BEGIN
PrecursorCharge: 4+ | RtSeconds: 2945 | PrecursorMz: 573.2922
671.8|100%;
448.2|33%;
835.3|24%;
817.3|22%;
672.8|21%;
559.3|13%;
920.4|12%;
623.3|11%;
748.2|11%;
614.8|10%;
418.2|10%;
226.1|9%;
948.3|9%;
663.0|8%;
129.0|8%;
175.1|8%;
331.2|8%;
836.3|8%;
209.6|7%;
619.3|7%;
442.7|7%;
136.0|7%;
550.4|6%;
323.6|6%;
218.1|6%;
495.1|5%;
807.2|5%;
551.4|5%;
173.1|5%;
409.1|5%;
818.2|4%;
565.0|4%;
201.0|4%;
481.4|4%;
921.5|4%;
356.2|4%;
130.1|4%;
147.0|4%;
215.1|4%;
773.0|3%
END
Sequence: YRDLAESLPQQEVDLDSRR, 99%
Chemical formula: C96H156N30O35 | Monoisotopic mass: 2289.1349 Da | Precursor error: +2.1 ppm | Share of listed intensity explained: 66% | Bonds covered: 11 of 18 | Neutral mass: 2289.140 Da
Peak annotations: y1 at 175.1, y3(2+) at 209.6, b3(2+) at 218.1, y5(2+) at 323.6, y2 at 331.2, y3 at 418.2, y11(3+) at 448.2, y9-H2O(2+) at 550.4, y9(2+) at 559.3, y10-NH3(2+) or y10-H2O(2+) at 614.8, b5 at 619.3, y10(2+) at 623.3, y11-H2O(2+) at 663.0, y11(2+) at 671.8, b6 at 748.2, b7 at 835.3, b7 iso1 at 836.3, b8 at 948.3

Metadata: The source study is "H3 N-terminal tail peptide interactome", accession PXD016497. The origin of the sample is Xenopus laevis. Recorded for this sample: material: egg extract; extract: biotinylated H3.3 N-terminal tail peptide pull-down, streptavidin beads. Protein cleavage by trypsin. These are HCD spectra acquired on Orbitrap Fusion. MS2 resolution: low (0.5 m/z tolerance).